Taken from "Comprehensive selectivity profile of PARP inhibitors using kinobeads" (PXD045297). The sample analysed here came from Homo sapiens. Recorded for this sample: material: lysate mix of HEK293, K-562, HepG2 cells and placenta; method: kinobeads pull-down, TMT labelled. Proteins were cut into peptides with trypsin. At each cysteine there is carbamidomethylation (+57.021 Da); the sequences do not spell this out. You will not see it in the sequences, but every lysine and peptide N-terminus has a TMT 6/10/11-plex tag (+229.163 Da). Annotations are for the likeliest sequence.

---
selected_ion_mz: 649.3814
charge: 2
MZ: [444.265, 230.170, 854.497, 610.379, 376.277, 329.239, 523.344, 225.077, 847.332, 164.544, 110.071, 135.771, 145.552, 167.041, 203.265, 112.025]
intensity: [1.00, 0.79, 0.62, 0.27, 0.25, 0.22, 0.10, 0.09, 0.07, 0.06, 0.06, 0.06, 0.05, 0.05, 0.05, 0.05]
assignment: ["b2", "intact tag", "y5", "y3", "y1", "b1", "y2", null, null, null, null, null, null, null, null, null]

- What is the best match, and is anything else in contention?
  VDPFSFK
Certainty: near certain, 99%